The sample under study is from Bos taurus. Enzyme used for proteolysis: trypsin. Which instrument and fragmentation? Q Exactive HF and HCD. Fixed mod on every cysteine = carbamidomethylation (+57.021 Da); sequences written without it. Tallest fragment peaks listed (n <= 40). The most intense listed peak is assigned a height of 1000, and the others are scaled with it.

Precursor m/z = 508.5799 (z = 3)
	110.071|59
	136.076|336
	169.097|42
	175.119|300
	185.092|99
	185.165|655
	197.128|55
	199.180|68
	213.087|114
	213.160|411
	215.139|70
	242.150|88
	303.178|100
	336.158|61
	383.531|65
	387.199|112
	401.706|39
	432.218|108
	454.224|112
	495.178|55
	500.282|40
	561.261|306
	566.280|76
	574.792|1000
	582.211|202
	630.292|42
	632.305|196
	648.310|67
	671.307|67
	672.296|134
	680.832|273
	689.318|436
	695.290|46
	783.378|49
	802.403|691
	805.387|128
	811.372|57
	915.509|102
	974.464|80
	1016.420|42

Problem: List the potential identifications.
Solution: YPDPEREHLPDR
Est. probability: 0.99

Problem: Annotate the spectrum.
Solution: 175.12 (y1 +R), 387.20 (y3 +PD), 500.28 (y4 +L), 574.79 (y9²⁺), 383.53 (y9³⁺), 632.31 (y10²⁺ +D), 680.83 (y11²⁺ +P), 454.22 (y11³⁺), 566.28 (y9-NH3²⁺), 110.07 (immonium H), 136.08 (immonium Y)